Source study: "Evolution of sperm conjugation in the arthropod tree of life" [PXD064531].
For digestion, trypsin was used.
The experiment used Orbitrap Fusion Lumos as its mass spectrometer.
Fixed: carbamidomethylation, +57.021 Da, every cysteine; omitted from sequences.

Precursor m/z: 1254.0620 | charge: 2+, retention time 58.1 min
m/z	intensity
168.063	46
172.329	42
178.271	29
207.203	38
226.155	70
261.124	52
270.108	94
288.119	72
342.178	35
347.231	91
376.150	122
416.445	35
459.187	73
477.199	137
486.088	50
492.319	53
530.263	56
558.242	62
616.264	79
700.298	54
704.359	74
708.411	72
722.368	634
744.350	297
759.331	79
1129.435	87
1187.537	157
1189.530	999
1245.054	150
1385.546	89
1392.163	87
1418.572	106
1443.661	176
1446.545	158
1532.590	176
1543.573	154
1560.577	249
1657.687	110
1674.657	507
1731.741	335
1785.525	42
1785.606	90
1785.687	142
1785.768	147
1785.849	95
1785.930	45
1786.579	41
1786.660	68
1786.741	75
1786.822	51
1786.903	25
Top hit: GTEFNNLCQSSGENPKPYDTVK plus a sodium ion in place of a proton (+21.982 Da), site not determined (0.40)
Neutral mass: 2506.109 Da
Assigned peaks:
b3-H2O 270.108
b3 288.119
int(NNL) 342.178
y3 347.231
int(PYD) 376.150
y6-H2O 704.359
y6 722.368
b7-NH3 759.331
precursor-H2O++ 1245.054
y13 1443.661
b13 1446.545
a14 1532.590
b14-NH3 1543.573
b14 1560.577
y15 1731.741
b16 1785.768